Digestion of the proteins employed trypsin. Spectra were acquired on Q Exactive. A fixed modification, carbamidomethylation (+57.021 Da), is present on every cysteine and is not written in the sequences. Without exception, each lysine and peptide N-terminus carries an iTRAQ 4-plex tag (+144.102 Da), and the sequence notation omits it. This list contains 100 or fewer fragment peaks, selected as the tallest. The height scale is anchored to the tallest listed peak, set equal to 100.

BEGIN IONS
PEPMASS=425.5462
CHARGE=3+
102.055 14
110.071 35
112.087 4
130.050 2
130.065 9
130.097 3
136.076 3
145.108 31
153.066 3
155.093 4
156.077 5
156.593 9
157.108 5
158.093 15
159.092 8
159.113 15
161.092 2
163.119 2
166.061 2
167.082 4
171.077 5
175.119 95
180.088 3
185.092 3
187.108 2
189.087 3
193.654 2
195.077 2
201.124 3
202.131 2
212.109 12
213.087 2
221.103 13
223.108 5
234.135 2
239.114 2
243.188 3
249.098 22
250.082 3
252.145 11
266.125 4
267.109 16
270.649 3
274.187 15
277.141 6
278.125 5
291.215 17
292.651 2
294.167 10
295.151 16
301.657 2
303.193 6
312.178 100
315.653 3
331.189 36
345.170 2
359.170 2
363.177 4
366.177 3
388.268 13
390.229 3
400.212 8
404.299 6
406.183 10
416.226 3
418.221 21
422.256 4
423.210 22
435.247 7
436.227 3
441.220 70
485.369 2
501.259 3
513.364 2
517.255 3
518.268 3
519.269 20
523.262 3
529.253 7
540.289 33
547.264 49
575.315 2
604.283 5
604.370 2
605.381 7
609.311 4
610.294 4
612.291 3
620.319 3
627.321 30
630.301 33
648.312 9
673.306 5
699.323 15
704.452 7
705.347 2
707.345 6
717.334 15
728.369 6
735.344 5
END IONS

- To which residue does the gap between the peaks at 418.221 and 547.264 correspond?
  The gap is 129.043, which matches glutamate (E), residue mass 129.043.

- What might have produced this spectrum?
  WSETSVEHR - firm

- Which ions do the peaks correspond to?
  - imm. E, 102.055
- imm. H, 110.071
- imm. R-17, 112.087
- tag ion, 145.108
- y2(2+), 156.593
- y1-18, 157.108
- y1-17, 158.093
- imm. W, 159.092
- int. SV-28, 159.113
- int. TS-28, 161.092
- int. TS-18, 171.077
- y1, 175.119
- int. SV, 187.108
- int. TS, 189.087
- y3-18(2+), 212.109
- int. EH-28, 239.114
- int. EH-18, 249.098
- int. EH, 267.109
- y4(2+), 270.649
- y2-18, 294.167
- y2-17, 295.151
- a1, 303.193
- y2, 312.178
- b1, 331.189
- int. VEH, 366.177
- a2, 390.229
- b2-18, 400.212
- b2, 418.221
- y3-18, 423.210
- y3, 441.220
- a3, 519.269
- y4-17, 523.262
- b3-18, 529.253
- y4, 540.289
- b3, 547.264
- y5-18, 609.311
- y5-17, 610.294
- a4, 620.319
- y5, 627.321
- b4-18, 630.301
- b4, 648.312
- a5, 707.345
- b5-18, 717.334
- y6, 728.369
- b5, 735.344

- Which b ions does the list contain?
  b1, b2, b3, b4 and b5.